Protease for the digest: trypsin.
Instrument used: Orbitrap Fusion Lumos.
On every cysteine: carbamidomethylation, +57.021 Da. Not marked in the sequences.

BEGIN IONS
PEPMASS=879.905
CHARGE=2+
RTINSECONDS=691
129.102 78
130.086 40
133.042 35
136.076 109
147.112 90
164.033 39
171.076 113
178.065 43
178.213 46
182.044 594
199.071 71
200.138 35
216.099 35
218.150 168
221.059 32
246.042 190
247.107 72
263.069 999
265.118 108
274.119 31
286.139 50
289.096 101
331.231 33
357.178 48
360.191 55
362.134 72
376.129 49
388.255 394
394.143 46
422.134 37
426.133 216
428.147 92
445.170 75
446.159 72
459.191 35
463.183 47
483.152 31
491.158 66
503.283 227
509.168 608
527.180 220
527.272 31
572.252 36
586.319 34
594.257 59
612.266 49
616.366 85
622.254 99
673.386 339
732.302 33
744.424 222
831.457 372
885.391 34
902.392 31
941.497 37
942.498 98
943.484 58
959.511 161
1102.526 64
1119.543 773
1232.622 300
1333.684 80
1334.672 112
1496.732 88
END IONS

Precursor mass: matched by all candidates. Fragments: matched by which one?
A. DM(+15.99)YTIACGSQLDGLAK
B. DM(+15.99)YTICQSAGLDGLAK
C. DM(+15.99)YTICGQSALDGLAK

Option B, DM(+15.99)YTICQSAGLDGLAK.

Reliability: almost certain
Fragment annotation: 263.069 = b(2), 1119.543 = y(11), 509.168 = b(4)-H2O, 388.255 = y(4), 831.457 = y(9), 673.386 = y(7), 1232.622 = y(12), 503.283 = y(5), 744.424 = y(8), 527.180 = b(4), 426.133 = b(3), 218.150 = y(2), 959.511 = y(10), 136.076 = Imm-Y, 265.118 = internal YT, 289.096 = internal CQ, 622.254 = b(5)-H2O, 147.112 = y(1), 1496.732 = y(14), 616.366 = y(6), 1333.684 = y(13), 129.102 = y(1)-H2O, 247.107 = internal YT-H2O, 362.134 = b(3)-CH4SO, 199.071 = b(2)-CH4SO, 1102.526 = y(11)-NH3, 286.139 = internal GLD, 376.129 = internal CQS, 357.178 = internal AGLD, 463.183 = b(4)-CH4SO, 130.086 = y(1)-NH3, 941.497 = y(10)-H2O, 216.099 = internal QS, 200.138 = y(2)-H2O, 133.042 = Imm-C(cam), 331.231 = y(3), 274.119 = internal IC